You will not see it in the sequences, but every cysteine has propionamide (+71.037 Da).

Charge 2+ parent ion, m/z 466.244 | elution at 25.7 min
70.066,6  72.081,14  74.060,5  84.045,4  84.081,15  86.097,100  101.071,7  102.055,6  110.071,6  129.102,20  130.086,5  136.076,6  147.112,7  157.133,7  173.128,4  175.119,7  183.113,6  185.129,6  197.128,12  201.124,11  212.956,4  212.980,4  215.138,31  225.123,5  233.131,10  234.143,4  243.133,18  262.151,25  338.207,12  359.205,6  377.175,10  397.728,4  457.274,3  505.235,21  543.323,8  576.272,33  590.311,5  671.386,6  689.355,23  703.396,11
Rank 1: ELLAQDSR (near certain)
Modifications: none
Calculated monoisotopic mass: 930.4771 Da
Backbone bonds with an ion: 6 of 7
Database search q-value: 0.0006
Protein's organism: Bos taurus
Measured neutral mass: 930.473 Da
Stretches of unproven order: E1-L2
Identified fragments:
70.066,6 [?]  72.081,14 [?]  74.060,5 [?]  84.045,4 [imm E-H2O]  84.081,15 [?]  86.097,100 [imm L/I]  101.071,7 [imm Q]  102.055,6 [a1]  110.071,6 [?]  129.102,20 [?]  130.086,5 [?]  136.076,6 [?]  147.112,7 [?]  157.133,7 [internal LA-CO]  173.128,4 [?]  175.119,7 [y1]  183.113,6 [?]  185.129,6 [internal LA]  197.128,12 [?]  201.124,11 [?]  212.956,4 [?]  212.980,4 [?]  215.138,31 [a2]  225.123,5 [b2-H2O]  233.131,10 [?]  234.143,4 [?]  243.133,18 [b2]  262.151,25 [y2]  338.207,12 [b3-H2O]  359.205,6 [?]  377.175,10 [y3]  397.728,4 [?]  457.274,3 [?]  505.235,21 [y4]  543.323,8 [?]  576.272,33 [y5]  590.311,5 [?]  671.386,6 [?]  689.355,23 [y6]  703.396,11 [?]

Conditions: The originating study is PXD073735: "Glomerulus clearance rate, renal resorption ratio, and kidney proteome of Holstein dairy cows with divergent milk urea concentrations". The specimen is from Bos taurus. The sample: strain: German Holstein; material: kidney cortex and medulla; medium: total mixed ration, 15% crude protein. The protease used was trypsin. The instrument in this experiment was Q Exactive HF.